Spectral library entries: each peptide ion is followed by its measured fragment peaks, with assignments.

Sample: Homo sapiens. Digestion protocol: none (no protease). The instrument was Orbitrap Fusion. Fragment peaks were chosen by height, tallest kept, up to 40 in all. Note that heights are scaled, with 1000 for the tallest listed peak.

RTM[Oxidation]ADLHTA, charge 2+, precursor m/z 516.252
110.071 ... 849 "immonium H"
129.102 ... 31
173.440 ... 36
191.103 ... 93 "y2"
223.156 ... 42 "int LH-28"
239.114 ... 47 "int HT"
251.150 ... 150 "int LH"
310.152 ... 159 "y3-18"
328.162 ... 56 "y3"
352.199 ... 41 "int LHT"
375.206 ... 44
423.236 ... 103 "y4-18"
439.729 ... 116
441.247 ... 30 "y4"
448.727 ... 57
455.274 ... 54
466.242 ... 43
466.736 ... 60
484.253 ... 47 "parent-64^2+"
510.232 ... 97
527.258 ... 962 "b5-64"
574.230 ... 41 "b5-17"
591.257 ... 1000 "b5"
612.347 ... 37
623.318 ... 30
640.343 ... 607 "b6-64"
666.325 ... 32
676.346 ... 61 "a6"
704.341 ... 976 "b6"
749.407 ... 82
777.403 ... 232 "b7-64"
795.395 ... 46
813.406 ... 336 "a7"
832.442 ... 70
841.399 ... 254 "b7"
860.437 ... 69
924.436 ... 53 "b8-18"
942.447 ... 134 "b8"
949.485 ... 550
1013.485 ... 294
Probability: 0.99

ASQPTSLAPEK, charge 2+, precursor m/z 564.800
101.070 ... 317 "immonium Q"
129.102 ... 70 "y1-18"
141.066 ... 74 "b2-18"
147.113 ... 63 "y1"
158.092 ... 30
159.076 ... 35 "b2"
171.113 ... 33 "int PT-28"
173.443 ... 51
199.108 ... 40 "int PT"
216.098 ... 26 "int SQ"
227.103 ... 62 "int PE"
258.145 ... 28 "y2-18"
261.155 ... 36
268.129 ... 46 "int PTS-18"
276.156 ... 37 "y2"
286.140 ... 30 "int PTS"
355.199 ... 58 "y3-18"
371.230 ... 40
373.209 ... 573 "y3"
379.162 ... 33
381.214 ... 34
399.225 ... 62 "int PTSL"
421.735 ... 86 "y8^2+"
442.268 ... 53
444.247 ... 209 "y4"
452.250 ... 56
470.262 ... 69 "int PTSLA"
476.759 ... 126 "y9-18^2+"
492.245 ... 28
537.241 ... 83
557.330 ... 79 "y5"
580.309 ... 33
644.363 ... 141 "y6"
683.347 ... 66
745.410 ... 134 "y7"
824.453 ... 44 "y8-18"
842.463 ... 1000 "y8"
883.467 ... 31
911.460 ... 43
953.492 ... 80 "y9-17"
Probability: 0.99